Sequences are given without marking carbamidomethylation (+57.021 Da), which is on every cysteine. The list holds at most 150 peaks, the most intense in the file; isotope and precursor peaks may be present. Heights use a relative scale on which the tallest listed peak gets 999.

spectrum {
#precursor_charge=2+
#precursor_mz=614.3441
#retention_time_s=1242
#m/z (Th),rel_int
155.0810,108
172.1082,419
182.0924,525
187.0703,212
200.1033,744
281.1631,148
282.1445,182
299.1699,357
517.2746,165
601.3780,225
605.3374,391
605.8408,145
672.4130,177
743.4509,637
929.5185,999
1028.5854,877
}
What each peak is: y(5) 601.3780, y(6) +A 672.4130, y(7) +A 743.4509, y(9) +GE 929.5185, y(10) +V 1028.5854, b(2) +QA 200.1033, b(3) +V 299.1699, b(2)-18 182.0924, b(3)-18 281.1631, b(3)-17 282.1445, a(2) 172.1082, prec-18(2+) 605.3374, internal GE 187.0703, prec-18(2+) M+1 605.8408
Ranking: {"QAVGEAAANIRK": "good, 90%"}
PTMs: none; Formula: C51H90N18O17; Theoretical neutral mass: 1226.6731 Da; Precursor error: +0.4 ppm; Backbone bonds with an ion: 5 of 11

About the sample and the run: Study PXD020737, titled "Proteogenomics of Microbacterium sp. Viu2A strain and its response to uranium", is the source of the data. Species of origin: Microbacterium sp. Proteolysis: trypsin. Analysis was carried out on Q Exactive HF.